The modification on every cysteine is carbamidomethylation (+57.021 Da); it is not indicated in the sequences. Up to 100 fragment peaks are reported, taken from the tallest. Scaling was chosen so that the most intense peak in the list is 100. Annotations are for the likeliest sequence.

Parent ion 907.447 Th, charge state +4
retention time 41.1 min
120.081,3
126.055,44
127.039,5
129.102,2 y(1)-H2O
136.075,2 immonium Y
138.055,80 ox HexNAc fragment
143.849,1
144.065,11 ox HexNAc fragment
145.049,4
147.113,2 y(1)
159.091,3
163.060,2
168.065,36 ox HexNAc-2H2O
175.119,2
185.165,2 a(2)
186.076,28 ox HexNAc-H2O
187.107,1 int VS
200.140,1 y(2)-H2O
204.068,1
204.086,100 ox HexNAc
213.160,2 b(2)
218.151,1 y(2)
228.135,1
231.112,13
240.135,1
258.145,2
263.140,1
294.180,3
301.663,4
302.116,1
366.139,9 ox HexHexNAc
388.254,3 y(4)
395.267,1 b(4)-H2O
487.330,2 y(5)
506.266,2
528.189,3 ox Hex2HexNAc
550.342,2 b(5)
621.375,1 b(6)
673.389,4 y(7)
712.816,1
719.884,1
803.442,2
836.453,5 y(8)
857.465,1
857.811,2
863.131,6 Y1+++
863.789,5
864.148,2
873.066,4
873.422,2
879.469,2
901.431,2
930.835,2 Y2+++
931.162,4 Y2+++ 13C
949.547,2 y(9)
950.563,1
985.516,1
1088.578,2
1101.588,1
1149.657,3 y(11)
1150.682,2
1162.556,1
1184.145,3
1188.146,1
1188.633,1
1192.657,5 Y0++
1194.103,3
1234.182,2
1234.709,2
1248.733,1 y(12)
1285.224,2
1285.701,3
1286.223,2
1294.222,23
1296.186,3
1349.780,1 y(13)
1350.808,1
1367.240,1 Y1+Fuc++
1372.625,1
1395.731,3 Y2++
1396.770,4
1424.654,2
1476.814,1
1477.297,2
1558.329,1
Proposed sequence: LVTVHAYN[Glycan:HexNAc3Hex3Fuc1]HTVSLIYGEVGLAK at M+1
Confidence: probable, 90%
Other contenders: none close
PTMs: an N-glycan of composition HexNAc3Hex3Fuc1 on N8
Molecular formula: C158H253N31O65
Calculated monoisotopic mass: 3624.7445 Da
Matched intensity: 64%
Bonds covered: 13 of 21
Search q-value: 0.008
From protein: Mucin-2 (Fcgbpl1, E9PVG8)
Taxon: Mus musculus
Precursor neutral mass: 3625.759 Da (M+1 peak)

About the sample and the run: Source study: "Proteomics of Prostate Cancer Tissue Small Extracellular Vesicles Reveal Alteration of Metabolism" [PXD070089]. Derived from Mus musculus. Proteolytic enzyme: trypsin. Instrument used: Q Exactive HF. Fragmentation used: HCD.